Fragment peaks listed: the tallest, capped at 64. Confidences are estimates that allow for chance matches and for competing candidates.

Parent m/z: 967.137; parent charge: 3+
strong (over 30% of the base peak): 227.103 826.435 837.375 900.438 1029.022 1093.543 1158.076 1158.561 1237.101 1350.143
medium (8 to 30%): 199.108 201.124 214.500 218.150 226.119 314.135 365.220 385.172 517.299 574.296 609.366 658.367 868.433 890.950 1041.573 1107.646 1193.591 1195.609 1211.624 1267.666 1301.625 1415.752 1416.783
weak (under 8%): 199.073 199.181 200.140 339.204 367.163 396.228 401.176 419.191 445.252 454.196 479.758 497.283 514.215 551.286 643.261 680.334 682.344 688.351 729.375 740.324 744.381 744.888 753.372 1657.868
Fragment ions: 445.252 y4 | 574.296 y5 | 479.758 y8^2+ | 688.351 y12^2+ | 744.888 y13^2+ | 826.435 y14^2+ | 890.950 y15^2+ | 1029.022 y17^2+ | 1093.543 y18^2+ | 1158.076 y19^2+ | 1193.591 y20^2+ | 1237.101 y21^2+ | 1301.625 y22^2+ | 1350.143 y23^2+ | 900.438 y23^3+ | 201.124 b2 | 314.135 SPE internal | 385.172 PESA internal | 514.215 PESAE internal | 643.261 PESAEE internal
Leading candidate: LSPESAEEYIEYLKSSDRLDEAAQR 99%
PTMs: none | Theoretical neutral mass: 2898.3883 Da | Matched intensity: 52% | Bond coverage: 14 of 24 | Protein match: Pre-mRNA-splicing factor SYF1 (Xab2, Q9DCD2) | Protein positions: 175-199 | Order taken from the database: L1-S2, Y9-I10, K14-D17, R18-D20, A22-R25

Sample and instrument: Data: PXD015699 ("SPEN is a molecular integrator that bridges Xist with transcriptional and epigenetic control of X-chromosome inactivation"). Derived from Mus musculus. Sample conditions: material: nuclear extract; extract: GFP-trap immunoprecipitate. For digestion, trypsin was used. The spectra come from Q Exactive HF-X, and fragmentation was by HCD.